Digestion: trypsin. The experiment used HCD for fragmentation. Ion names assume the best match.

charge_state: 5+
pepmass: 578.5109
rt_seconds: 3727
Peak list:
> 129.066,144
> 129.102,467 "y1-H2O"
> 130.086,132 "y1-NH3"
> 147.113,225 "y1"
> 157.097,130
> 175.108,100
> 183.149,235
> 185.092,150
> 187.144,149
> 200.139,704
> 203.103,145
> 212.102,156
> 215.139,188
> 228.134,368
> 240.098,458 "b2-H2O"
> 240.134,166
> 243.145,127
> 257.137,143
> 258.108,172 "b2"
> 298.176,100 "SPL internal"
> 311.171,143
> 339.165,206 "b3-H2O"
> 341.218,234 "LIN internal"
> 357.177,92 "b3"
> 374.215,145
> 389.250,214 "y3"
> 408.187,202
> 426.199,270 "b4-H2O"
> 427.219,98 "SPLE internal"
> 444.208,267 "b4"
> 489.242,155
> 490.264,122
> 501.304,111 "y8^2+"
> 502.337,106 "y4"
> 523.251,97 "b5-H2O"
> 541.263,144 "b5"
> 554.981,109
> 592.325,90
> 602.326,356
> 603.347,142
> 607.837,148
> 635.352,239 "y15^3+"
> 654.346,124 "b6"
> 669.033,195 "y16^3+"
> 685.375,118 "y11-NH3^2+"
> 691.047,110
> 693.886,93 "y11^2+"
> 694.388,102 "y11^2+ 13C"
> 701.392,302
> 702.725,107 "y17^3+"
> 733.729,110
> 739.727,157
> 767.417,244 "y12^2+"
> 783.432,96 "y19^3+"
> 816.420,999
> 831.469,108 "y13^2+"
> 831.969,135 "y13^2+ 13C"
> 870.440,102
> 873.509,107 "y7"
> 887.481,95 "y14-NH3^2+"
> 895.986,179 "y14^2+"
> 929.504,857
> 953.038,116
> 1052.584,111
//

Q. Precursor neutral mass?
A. It is 2887.518 Da, since (m/z − 1.00728) × 5 gives that value.

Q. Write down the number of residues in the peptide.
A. The peptide has 24 residues.

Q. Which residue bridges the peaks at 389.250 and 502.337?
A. Taking the difference yields 113.087, in agreement with leucine or isoleucine (L/I), residue mass 113.084.

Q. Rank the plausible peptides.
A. EQVSPLETTLEKFQQEKEELINKK
Match probability: 99%